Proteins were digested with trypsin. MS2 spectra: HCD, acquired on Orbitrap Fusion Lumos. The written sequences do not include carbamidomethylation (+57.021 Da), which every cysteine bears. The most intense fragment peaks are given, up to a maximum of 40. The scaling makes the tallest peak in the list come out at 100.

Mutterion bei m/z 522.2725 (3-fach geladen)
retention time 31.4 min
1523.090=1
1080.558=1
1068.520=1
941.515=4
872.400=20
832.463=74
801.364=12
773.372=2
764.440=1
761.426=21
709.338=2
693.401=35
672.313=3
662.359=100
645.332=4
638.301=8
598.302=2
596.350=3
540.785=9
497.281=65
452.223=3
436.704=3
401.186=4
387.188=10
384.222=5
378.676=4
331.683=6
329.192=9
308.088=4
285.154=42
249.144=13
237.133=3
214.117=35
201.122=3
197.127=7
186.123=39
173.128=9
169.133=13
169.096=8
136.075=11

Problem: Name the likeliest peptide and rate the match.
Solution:
#1 VHSAGWYAPVPAPGR - 99%

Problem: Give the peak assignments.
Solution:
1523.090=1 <?>
1080.558=1 <?>
1068.520=1 <b10>
941.515=4 <?>
872.400=20 <b8>
832.463=74 <?>
801.364=12 <b7>
773.372=2 <a7>
764.440=1 <y8>
761.426=21 <?>
709.338=2 <?>
693.401=35 <y7>
672.313=3 <?>
662.359=100 <?>
645.332=4 <?>
638.301=8 <b6>
598.302=2 <?>
596.350=3 <y6>
540.785=9 <?>
497.281=65 <y5>
452.223=3 <b5>
436.704=3 <b8²⁺>
401.186=4 <b7²⁺>
387.188=10 <?>
384.222=5 <?>
378.676=4 <?>
331.683=6 <?>
329.192=9 <y3>
308.088=4 <?>
285.154=42 <?>
249.144=13 <y5²⁺>
237.133=3 <b2>
214.117=35 <?>
201.122=3 <?>
197.127=7 <?>
186.123=39 <?>
173.128=9 <?>
169.133=13 <?>
169.096=8 <?>
136.075=11 <imm Y>

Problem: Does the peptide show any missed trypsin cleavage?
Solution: No.